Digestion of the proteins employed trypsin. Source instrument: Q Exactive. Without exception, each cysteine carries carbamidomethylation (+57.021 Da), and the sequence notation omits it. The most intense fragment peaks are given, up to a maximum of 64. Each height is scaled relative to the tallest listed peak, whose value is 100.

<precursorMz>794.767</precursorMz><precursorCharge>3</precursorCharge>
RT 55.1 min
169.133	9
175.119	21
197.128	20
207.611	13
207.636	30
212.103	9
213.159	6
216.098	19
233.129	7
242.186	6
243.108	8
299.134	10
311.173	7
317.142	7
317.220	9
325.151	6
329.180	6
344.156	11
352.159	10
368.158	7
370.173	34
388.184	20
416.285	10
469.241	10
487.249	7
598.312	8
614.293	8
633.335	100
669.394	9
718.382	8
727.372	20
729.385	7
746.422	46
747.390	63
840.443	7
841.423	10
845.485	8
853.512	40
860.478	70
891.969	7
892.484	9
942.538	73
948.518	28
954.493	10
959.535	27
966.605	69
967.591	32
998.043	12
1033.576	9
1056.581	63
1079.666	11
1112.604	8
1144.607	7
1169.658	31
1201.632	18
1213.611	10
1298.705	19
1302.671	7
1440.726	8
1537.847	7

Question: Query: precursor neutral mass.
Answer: It comes to 2381.279 Da, via (m/z − 1.00728) × 3.

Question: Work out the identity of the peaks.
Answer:
175.119 → y_1 +R
633.335 → y_5
746.422 → y_6 +L
845.485 → y_7 +V
942.538 → y_8 +P
1056.581 → y_9 +N
1169.658 → y_10 +I
1298.705 → y_11 +E
718.382 → y_12^2+ +H
891.969 → y_15^2+ +FVT
948.518 → y_16^2+ +L
998.043 → y_17^2+ +V
1033.576 → y_18^2+ +A
1112.604 → y_20^2+ +GT
216.098 → b_3 +SAG
317.142 → b_4 +T
388.184 → b_5 +A
487.249 → b_6 +V
747.390 → b_8 +LF
1213.611 → b_12
1440.726 → b_14 +IN
299.134 → b_4-18
370.173 → b_5-18
469.241 → b_6-18
729.385 → b_8-18
598.312 → b_12-18^2+
169.133 → int(PV-28)
197.128 → int(PV)
212.103 → int(NP)
213.159 → int(VL)
311.173 → int(NPV)
329.180 → int(GTAV)
368.158 → int(THE)

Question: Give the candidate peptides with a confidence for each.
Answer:
  SAGTAVLFVTHEINPVLPFVDR (secure)
Another precursor seems to contribute: KAILQDIAILTGGQVISEDVGLK [z=3] - y_3 317.220, y_4 416.285, b_6 669.394, b_8 853.512, y_9 959.535, y_12 1201.632